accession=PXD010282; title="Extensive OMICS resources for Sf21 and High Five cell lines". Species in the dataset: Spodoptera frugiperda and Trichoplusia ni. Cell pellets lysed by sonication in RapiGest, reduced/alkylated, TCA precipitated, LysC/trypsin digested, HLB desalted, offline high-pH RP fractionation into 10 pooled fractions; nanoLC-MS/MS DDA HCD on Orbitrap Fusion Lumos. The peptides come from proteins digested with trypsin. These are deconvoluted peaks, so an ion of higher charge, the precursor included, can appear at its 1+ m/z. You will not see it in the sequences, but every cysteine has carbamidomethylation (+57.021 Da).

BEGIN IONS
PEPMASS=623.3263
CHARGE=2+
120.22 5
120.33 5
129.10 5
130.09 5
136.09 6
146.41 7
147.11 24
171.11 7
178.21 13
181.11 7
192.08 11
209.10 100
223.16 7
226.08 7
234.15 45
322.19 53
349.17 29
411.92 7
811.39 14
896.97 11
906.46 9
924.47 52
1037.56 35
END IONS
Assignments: 147.11 -> y1+, 234.15 -> y2+, 349.17 -> y3+, 811.39 -> y7+, 924.47 -> y8+, 1037.56 -> y9+, 209.10 -> b2+, 322.19 -> b3+, 129.10 -> y1-H2O+, 130.09 -> y1-NH3+, 906.46 -> y8-H2O+, 181.11 -> a2+
Peptide candidates:
  AHILGEYIN[Deamidated]SK, 0.99
Modified residues: deamidation on N9
Chemical formula: C56H88N14O18
Calculated monoisotopic mass: 1244.6401 Da
Precursor error: -1.6 ppm
Explained intensity: 82%
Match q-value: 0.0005
Measured neutral mass: 1244.638 Da
Stretches of unproven order: A1-H2, G5-I8